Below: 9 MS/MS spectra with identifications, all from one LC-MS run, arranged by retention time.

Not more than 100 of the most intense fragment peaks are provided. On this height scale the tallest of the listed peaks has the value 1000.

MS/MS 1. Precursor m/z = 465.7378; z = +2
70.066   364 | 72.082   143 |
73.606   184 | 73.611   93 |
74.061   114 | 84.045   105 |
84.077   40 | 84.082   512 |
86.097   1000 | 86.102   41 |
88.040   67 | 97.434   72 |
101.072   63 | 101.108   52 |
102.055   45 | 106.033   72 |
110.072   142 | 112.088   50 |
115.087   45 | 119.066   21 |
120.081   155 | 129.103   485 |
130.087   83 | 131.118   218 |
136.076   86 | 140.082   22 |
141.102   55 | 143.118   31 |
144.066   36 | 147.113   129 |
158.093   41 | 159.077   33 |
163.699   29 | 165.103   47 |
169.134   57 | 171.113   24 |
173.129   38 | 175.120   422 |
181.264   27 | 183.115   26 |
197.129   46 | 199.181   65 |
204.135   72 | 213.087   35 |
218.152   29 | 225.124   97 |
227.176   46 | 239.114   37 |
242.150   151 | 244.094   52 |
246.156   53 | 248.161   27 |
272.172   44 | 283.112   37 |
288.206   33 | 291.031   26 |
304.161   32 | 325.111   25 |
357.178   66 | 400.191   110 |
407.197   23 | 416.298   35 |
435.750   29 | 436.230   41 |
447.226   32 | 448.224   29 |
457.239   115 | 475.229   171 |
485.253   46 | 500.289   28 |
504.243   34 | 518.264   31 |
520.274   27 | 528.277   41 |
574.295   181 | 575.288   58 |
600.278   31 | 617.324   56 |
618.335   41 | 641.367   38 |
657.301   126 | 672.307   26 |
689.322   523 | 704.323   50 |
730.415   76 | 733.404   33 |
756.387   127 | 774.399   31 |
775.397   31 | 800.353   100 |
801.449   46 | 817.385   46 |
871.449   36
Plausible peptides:
1. LQDVGNER | 98%
Elemental formula: C37H63N13O15 | Theoretical neutral mass: 929.4567 Da | Cleavages seen: 6 of 7 | Protein: Threonine synthase-like 1 (Thnsl1, Q8BH55) | Residues: 103-110 | Stretches of unproven order: G5-N6
Fragment assignments:
| m/z | ion |
|---|---|
| 72.082 | imm. V |
| 84.045 | imm. E-H2O |
| 86.097 | imm. L/I |
| 88.040 | imm. D |
| 101.072 | imm. Q |
| 102.055 | imm. E |
| 112.088 | imm. R-NH3 |
| 158.093 | y1-NH3 |
| 175.120 | y1 |
| 225.124 | b2-NH3 |
| 242.150 | b2 |
| 304.161 | y2 |
| 357.178 | b3 |
| 400.191 | y3-H2O |
| 475.229 | y4 |
| 574.295 | y5 |
| 689.322 | y6 |
| 800.353 | y7-NH3 |
| 817.385 | y7 |

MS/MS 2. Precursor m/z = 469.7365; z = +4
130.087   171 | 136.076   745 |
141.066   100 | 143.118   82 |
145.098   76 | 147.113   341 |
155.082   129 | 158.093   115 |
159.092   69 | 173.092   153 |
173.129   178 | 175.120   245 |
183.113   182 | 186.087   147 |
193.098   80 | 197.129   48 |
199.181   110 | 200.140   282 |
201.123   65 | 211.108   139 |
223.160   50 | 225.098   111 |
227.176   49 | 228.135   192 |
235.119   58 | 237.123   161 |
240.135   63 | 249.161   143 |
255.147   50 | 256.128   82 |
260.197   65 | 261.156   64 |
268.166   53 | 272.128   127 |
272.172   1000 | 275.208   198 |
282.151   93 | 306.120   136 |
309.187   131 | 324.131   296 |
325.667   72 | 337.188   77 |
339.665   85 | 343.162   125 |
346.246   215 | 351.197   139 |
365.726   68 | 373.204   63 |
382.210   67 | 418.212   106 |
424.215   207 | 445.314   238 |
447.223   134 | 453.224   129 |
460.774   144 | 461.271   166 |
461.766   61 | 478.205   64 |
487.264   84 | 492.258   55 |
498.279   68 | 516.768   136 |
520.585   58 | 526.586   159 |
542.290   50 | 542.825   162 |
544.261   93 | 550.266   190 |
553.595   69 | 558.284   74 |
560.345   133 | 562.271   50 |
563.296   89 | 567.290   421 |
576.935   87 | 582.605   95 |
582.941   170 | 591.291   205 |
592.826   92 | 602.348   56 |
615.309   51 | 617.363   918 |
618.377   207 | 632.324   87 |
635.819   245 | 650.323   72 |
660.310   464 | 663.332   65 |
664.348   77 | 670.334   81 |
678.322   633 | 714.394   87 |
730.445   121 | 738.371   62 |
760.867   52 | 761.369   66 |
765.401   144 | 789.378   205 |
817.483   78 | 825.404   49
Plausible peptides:
1. LNAGYSHTTTEWSRPR | 99%
Elemental formula: C81H122N26O26 | Theoretical neutral mass: 1874.9024 Da | Cleavages seen: 10 of 15 | Protein: WD repeat and HMG-box DNA-binding protein 1 (Wdhd1, P59328) | Residues: 833-848 | Stretches of unproven order: L1-N2, T9-E11, W12-R14
Fragment assignments:
| m/z | ion |
|---|---|
| 136.076 | imm. Y |
| 158.093 | y1-NH3 |
| 159.092 | imm. W |
| 175.120 | y1 |
| 200.140 | a2 |
| 211.108 | b2-NH3 |
| 228.135 | b2 |
| 255.147 | y2-NH3 |
| 272.172 | y2 |
| 351.197 | y5++ |
| 424.215 | y10+++ |
| 453.224 | y11+++ |
| 498.279 | y4-NH3 |
| 516.768 | y8++ |
| 526.586 | y13+++ |
| 550.266 | y14+++ |
| 558.284 | y9-H2O++ |
| 567.290 | y9++ |
| 635.819 | y10++ |
| 670.334 | y11-H2O++ |
| 760.867 | y12++ |
| 761.369 | y12++ 13C |
| 789.378 | y13++ |

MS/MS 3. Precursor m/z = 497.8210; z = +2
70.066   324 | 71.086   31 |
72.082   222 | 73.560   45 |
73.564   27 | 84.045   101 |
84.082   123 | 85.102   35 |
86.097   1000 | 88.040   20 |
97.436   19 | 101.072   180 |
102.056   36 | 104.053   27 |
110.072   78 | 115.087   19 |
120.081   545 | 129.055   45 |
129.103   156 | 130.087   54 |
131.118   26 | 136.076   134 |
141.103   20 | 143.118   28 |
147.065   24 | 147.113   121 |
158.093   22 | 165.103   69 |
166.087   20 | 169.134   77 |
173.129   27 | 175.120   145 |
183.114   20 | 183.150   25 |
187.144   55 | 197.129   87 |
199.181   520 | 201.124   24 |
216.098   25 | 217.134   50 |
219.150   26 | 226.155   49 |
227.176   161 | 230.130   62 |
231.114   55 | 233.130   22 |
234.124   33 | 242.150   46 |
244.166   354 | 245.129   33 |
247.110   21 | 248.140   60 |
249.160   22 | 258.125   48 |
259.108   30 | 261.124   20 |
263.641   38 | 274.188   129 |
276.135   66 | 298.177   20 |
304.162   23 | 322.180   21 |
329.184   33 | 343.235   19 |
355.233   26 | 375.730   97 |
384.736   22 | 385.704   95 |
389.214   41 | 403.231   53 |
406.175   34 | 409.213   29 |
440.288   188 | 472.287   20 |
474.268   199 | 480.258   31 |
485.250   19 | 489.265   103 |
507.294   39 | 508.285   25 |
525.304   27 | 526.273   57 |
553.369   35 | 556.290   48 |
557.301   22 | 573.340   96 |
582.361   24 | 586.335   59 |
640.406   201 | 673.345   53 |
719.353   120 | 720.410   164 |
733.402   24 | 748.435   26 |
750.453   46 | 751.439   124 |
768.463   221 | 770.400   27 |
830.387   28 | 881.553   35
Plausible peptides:
1. LLQSLPVPK | 99%
Elemental formula: C47H83N11O12 | Theoretical neutral mass: 993.6223 Da | Cleavages seen: 8 of 8 | Protein: Ubiquitin-like modifier-activating enzyme 1 Y (Uba1y, P31254) | Residues: 789-797 | Stretches of unproven order: none
Fragment assignments:
| m/z | ion |
|---|---|
| 70.066 | imm. P |
| 72.082 | imm. V |
| 84.045 | imm. Q-NH3 |
| 84.082 | imm. K-NH3 |
| 86.097 | imm. L/I |
| 101.072 | imm. Q |
| 129.103 | y1-H2O |
| 130.087 | y1-NH3 |
| 147.113 | y1 |
| 169.134 | internal PV-CO |
| 173.129 | internal SL-CO |
| 183.114 | internal SL-H2O |
| 197.129 | internal PV |
| 199.181 | a2 |
| 201.124 | internal SL |
| 216.098 | internal QS |
| 226.155 | y2-H2O |
| 227.176 | b2 |
| 242.150 | internal LQ |
| 244.166 | y2 |
| 298.177 | internal SLP |
| 329.184 | internal LQS |
| 343.235 | y3 |
| 355.233 | b3 |
| 375.730 | y7-H2O++ |
| 384.736 | y7++ |
| 440.288 | y4 |
| 553.369 | y5 |
| 640.406 | y6 |
| 750.453 | y7-H2O |
| 751.439 | y7-NH3 |
| 768.463 | y7 |
| 881.553 | y8 |

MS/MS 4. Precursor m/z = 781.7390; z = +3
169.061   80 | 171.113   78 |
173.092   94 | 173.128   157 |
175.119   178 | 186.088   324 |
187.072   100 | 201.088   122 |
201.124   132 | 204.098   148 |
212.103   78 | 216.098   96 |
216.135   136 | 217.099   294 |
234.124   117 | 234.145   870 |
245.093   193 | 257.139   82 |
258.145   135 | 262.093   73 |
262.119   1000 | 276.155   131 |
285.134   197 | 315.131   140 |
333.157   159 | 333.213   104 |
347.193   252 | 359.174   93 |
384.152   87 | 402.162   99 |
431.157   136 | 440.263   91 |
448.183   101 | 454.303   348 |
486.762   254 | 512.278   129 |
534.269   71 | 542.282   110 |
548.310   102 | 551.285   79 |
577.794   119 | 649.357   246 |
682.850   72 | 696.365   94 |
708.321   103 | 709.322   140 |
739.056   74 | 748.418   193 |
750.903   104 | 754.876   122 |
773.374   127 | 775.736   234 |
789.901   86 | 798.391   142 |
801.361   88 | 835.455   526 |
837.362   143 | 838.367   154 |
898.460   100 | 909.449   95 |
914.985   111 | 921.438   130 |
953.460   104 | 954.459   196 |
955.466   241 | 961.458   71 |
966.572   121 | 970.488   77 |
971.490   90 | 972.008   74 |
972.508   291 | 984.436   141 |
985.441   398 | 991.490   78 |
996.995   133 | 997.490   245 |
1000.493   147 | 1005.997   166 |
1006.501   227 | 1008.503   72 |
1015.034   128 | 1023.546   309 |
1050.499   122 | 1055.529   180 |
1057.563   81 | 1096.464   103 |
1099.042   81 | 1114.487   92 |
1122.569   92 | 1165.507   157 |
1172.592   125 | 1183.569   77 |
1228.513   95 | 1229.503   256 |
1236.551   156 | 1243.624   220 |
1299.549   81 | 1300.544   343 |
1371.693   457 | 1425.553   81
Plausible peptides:
1. [Acetyl]-SGQSLTDRITAAQHSVTGSAVSK | 99%
Elemental formula: C96H163N31O37 | Theoretical neutral mass: 2342.1826 Da | Cleavages seen: 17 of 22 | Protein: Phosphatidylinositol-binding clathrin assembly protein (Picalm, Q7M6Y3) | Residues: 2-24 | Stretches of unproven order: S1-G2, T6-I9, G18-S19
Fragment assignments:
| m/z | ion |
|---|---|
| 169.061 | b2-H2O |
| 187.072 | b2 |
| 216.098 | internal GSA |
| 216.135 | y2-H2O |
| 234.145 | y2 |
| 258.145 | internal VTG |
| 315.131 | b3 |
| 333.213 | y3 |
| 384.152 | b4-H2O |
| 402.162 | b4 |
| 486.762 | y10++ |
| 542.282 | b10-H2O++ |
| 548.310 | y6 |
| 551.285 | b10++ |
| 577.794 | b11-H2O++ |
| 649.357 | y7 |
| 748.418 | y8 |
| 754.876 | b14++ |
| 775.736 | prec-H2O+++ |
| 798.391 | b15++ |
| 835.455 | y9 |
| 898.460 | b17++ |
| 914.985 | y18++ |
| 955.466 | y10-NH3 |
| 961.458 | b19-H2O++ |
| 970.488 | b19++ |
| 972.508 | y10 |
| 996.995 | b20-H2O++ |
| 997.490 | b20-NH3++ |
| 1000.493 | b9 |
| 1005.997 | b20++ |
| 1006.501 | b20++ 13C |
| 1015.034 | y20++ |
| 1055.529 | b21++ |
| 1099.042 | b22++ |
| 1172.592 | b11 |
| 1243.624 | b12 |
| 1371.693 | b13 |

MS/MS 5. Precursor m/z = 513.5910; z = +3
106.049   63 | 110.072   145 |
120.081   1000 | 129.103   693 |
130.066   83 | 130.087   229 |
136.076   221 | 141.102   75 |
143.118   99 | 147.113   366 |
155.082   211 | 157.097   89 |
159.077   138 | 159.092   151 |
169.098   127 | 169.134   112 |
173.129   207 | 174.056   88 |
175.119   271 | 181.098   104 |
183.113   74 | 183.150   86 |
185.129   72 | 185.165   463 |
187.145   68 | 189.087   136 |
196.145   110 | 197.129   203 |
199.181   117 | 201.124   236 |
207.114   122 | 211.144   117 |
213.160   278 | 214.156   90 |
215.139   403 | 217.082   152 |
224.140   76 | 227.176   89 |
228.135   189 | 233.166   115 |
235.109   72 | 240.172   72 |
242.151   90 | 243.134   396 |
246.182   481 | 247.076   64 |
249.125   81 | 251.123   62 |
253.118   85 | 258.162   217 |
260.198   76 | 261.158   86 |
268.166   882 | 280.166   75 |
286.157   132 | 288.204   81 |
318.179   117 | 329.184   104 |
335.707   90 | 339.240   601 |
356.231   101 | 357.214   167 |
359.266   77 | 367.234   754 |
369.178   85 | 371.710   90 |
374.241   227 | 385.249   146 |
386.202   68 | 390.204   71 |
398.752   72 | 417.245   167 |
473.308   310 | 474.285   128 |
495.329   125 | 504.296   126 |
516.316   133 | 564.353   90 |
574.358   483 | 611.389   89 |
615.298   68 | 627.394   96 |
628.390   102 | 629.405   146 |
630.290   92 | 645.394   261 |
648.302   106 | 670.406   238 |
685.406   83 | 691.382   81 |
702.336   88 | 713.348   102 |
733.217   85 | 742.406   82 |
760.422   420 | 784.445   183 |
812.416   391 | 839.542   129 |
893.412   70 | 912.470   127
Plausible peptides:
1. LEFSGGGMDATVQVK | 99%
Elemental formula: C66H107N17O23S | Theoretical neutral mass: 1537.7446 Da | Cleavages seen: 10 of 14 | Protein: Testis-expressed protein 101 (Tex101, Q9JMI7) | Residues: 170-184 | Stretches of unproven order: L1-E2, S4-G7
Fragment assignments:
| m/z | ion |
|---|---|
| 120.081 | imm. F |
| 129.103 | y1-H2O |
| 130.087 | y1-NH3 |
| 147.113 | y1 |
| 215.139 | a2 |
| 243.134 | b2 |
| 246.182 | y2 |
| 329.184 | internal TVQ |
| 356.231 | y3-H2O |
| 357.214 | y3-NH3 |
| 371.710 | y7-H2O++ |
| 374.241 | y3 |
| 390.204 | b3 |
| 473.308 | y4 |
| 574.358 | y5 |
| 630.290 | b7-H2O |
| 645.394 | y6 |
| 648.302 | b7 |
| 742.406 | y7-H2O |
| 760.422 | y7 |

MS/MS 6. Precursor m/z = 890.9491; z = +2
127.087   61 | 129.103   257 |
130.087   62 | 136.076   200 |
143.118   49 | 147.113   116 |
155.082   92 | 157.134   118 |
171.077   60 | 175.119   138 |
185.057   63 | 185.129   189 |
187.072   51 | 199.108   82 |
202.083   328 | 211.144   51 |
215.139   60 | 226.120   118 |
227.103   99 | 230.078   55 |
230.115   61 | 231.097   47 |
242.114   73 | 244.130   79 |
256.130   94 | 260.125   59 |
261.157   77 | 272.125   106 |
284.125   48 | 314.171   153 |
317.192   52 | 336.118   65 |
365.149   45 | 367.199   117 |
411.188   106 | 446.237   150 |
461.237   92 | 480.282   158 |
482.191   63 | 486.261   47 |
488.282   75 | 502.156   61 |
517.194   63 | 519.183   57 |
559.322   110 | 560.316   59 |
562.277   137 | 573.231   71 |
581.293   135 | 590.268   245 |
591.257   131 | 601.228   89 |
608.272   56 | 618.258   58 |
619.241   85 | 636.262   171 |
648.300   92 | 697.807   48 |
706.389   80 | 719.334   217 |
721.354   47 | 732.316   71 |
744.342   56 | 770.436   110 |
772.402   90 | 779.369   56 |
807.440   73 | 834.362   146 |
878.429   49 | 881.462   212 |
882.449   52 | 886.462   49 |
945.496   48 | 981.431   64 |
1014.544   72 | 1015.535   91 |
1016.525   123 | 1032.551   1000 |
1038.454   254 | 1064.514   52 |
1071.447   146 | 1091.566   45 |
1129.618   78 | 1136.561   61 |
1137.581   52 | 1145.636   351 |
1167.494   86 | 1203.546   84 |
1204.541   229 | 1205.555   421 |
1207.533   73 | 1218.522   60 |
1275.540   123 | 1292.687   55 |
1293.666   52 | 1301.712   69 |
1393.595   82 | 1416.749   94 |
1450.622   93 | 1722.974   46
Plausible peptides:
1. SNYDGVLPQTFAQVNK | 99%
Elemental formula: C79H121N21O26 | Theoretical neutral mass: 1779.8792 Da | Cleavages seen: 11 of 15 | Protein: Transcriptional protein SWT1 (Swt1, Q9DBQ9) | Residues: 692-707 | Stretches of unproven order: S1-N2, G5-V6, P8-Q9, Q13-V14
Fragment assignments:
| m/z | ion |
|---|---|
| 129.103 | y1-H2O |
| 130.087 | y1-NH3 |
| 136.076 | imm. Y |
| 147.113 | y1 |
| 185.057 | b2-NH3 |
| 202.083 | b2 |
| 244.130 | y2-NH3 |
| 261.157 | y2 |
| 272.125 | internal DGV |
| 336.118 | internal YDG |
| 365.149 | b3 |
| 488.282 | y4 |
| 519.183 | b5-H2O |
| 559.322 | y5 |
| 608.272 | a6 |
| 618.258 | b6-H2O |
| 619.241 | b6-NH3 |
| 636.262 | b6 |
| 706.389 | y6 |
| 732.316 | b7-NH3 |
| 807.440 | y7 |
| 882.449 | prec-NH3++ |
| 1014.544 | y9-H2O |
| 1015.535 | y9-NH3 |
| 1032.551 | y9 |
| 1145.636 | y10 |
| 1205.555 | b11-NH3 |
| 1301.712 | y12 |
| 1416.749 | y13 |

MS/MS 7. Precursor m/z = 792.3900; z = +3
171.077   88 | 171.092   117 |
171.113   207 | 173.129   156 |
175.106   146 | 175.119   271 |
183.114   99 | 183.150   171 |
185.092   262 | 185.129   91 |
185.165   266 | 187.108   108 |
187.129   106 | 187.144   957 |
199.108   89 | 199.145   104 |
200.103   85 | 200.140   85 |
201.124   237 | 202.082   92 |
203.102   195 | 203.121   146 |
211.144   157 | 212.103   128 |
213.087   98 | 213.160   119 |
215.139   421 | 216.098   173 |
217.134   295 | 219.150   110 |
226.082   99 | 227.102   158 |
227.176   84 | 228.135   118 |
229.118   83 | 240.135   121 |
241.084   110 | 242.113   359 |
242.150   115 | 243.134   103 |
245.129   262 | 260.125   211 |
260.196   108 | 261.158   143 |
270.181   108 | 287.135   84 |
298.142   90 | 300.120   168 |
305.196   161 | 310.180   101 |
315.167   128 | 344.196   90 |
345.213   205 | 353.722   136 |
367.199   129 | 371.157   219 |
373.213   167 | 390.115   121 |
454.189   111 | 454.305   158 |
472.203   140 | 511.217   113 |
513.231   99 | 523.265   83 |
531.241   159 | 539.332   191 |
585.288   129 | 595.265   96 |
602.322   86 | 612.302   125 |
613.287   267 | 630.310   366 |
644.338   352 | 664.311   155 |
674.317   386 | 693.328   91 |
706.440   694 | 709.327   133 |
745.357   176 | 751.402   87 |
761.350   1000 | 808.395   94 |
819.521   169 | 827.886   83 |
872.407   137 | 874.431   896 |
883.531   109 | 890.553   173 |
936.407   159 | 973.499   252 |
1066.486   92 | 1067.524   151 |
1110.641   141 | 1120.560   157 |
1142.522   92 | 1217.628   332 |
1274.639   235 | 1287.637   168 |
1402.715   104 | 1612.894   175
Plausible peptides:
1. VSESNLPSDATGPFVLSGYSGYK | 99%
Elemental formula: C106H159N25O37 | Theoretical neutral mass: 2374.1329 Da | Cleavages seen: 11 of 22 | Protein: WD repeat-containing protein 91 (Wdr91, Q7TMQ7) | Residues: 641-663 | Stretches of unproven order: V1-S2, E3-L6, P7-T11, G18-S20, Y22-K23
Fragment assignments:
| m/z | ion |
|---|---|
| 187.108 | b2 |
| 298.142 | b3-H2O |
| 300.120 | internal PSD |
| 310.180 | y2 |
| 315.167 | internal SNL |
| 344.196 | internal PFV |
| 367.199 | y3 |
| 371.157 | internal PSDA |
| 472.203 | internal PSDAT |
| 612.302 | b6-H2O |
| 613.287 | b6-NH3 |
| 630.310 | b6 |
| 674.317 | y6 |
| 761.350 | y7 |
| 874.431 | y8 |
| 973.499 | y9 |
| 1120.560 | y10 |
| 1217.628 | y11 |
| 1274.639 | y12 |

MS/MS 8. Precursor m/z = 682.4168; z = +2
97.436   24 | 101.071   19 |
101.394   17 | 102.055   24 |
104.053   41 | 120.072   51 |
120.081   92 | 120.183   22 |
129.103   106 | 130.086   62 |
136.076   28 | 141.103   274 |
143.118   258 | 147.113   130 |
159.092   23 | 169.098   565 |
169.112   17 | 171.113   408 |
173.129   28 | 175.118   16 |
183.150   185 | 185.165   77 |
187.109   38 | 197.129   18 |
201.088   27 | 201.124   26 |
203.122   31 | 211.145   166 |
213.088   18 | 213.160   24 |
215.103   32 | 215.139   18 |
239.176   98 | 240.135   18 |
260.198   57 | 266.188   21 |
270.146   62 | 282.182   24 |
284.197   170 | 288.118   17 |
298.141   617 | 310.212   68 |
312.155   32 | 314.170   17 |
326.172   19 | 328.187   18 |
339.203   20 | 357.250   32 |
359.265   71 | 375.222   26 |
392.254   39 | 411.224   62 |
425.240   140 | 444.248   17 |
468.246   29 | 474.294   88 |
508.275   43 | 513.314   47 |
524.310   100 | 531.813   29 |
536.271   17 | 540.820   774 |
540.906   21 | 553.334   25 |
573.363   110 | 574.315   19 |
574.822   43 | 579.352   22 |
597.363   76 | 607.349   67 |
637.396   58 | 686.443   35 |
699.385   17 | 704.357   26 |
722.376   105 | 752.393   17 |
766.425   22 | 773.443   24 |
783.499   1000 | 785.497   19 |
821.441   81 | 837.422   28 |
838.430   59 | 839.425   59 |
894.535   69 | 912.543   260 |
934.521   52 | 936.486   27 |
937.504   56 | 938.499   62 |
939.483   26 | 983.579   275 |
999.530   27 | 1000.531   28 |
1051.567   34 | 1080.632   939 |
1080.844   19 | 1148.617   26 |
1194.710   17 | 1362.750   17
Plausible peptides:
1. GLLPAEPIVDVLK | 99%
Elemental formula: C64H110N14O18 | Theoretical neutral mass: 1362.8123 Da | Cleavages seen: 11 of 12 | Protein: Transforming acidic coiled-coil-containing protein 3 (Tacc3, Q9JJ11) | Residues: 416-428 | Stretches of unproven order: G1-L2
Fragment assignments:
| m/z | ion |
|---|---|
| 102.055 | imm. E |
| 129.103 | y1-H2O |
| 130.086 | y1-NH3 |
| 141.103 | internal PA-CO |
| 143.118 | a2 |
| 147.113 | y1 |
| 169.098 | internal PA |
| 171.113 | b2 |
| 183.150 | internal LP-CO |
| 185.165 | internal IV-CO |
| 187.109 | internal VD-CO |
| 201.088 | internal AE |
| 211.145 | internal LP |
| 213.160 | internal IV |
| 215.103 | internal VD |
| 260.198 | y2 |
| 266.188 | b3-H2O |
| 282.182 | internal LPA |
| 284.197 | b3 |
| 298.141 | internal PAE |
| 310.212 | internal PIV |
| 314.170 | internal VDV |
| 328.187 | internal IVD |
| 359.265 | y3 |
| 392.254 | y7++ |
| 411.224 | internal LPAE |
| 425.240 | internal PIVD |
| 474.294 | y4 |
| 508.275 | internal PAEPI |
| 524.310 | internal PIVDV |
| 531.813 | y10-H2O++ |
| 540.820 | y10++ |
| 573.363 | y5 |
| 597.363 | y11++ |
| 607.349 | internal PAEPIV |
| 637.396 | internal PIVDVL |
| 686.443 | y6 |
| 783.499 | y7 |
| 894.535 | y8-H2O |
| 912.543 | y8 |
| 983.579 | y9 |
| 1080.632 | y10 |

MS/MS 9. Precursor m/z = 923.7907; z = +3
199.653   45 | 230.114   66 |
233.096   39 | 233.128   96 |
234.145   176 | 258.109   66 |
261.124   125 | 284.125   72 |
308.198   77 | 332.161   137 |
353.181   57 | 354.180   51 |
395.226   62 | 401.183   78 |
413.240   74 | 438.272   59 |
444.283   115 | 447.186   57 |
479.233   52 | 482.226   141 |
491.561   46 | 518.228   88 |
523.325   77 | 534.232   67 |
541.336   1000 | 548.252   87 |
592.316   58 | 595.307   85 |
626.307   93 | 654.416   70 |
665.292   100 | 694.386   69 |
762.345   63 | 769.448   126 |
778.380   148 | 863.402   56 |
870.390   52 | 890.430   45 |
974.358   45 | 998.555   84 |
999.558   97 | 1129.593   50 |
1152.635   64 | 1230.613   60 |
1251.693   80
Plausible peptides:
1. DAPYAFLPSWYVETMTQDLPPLSK | 99%
Elemental formula: C130H189N27O38S | Theoretical neutral mass: 2768.3408 Da | Cleavages seen: 12 of 23 | Protein: Decapping and exoribonuclease protein (Dxo, O70348) | Residues: 368-391 | Stretches of unproven order: D1-P3, P8-T14, T16-Q17, P21-L22, S23-K24
Fragment assignments:
| m/z | ion |
|---|---|
| 230.114 | internal TQ |
| 233.096 | internal TM |
| 233.128 | internal PY-CO |
| 234.145 | y2 |
| 261.124 | internal PY |
| 284.125 | b3 |
| 308.198 | internal LPP |
| 332.161 | internal APY |
| 444.283 | y4 |
| 447.186 | b4 |
| 479.233 | internal PYAF |
| 518.228 | b5 |
| 523.325 | y5-H2O |
| 534.232 | internal PSWY |
| 541.336 | y5 |
| 592.316 | internal PYAFL |
| 654.416 | y6 |
| 665.292 | b6 |
| 762.345 | internal PSWYVE |
| 769.448 | y7 |
| 778.380 | b7 |
| 998.555 | y9 |
| 999.558 | y9 13C |
| 1129.593 | y10 |

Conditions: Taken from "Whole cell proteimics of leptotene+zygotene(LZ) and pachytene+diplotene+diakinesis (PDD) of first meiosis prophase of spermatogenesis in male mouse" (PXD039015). This one is from Mus musculus. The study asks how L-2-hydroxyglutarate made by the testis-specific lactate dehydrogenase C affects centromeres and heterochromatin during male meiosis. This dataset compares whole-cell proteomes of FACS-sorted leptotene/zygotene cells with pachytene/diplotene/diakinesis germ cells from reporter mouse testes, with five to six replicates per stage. Enzymatic digestion was performed using trypsin. Spectra from Q Exactive Plus, fragmentation method HCD.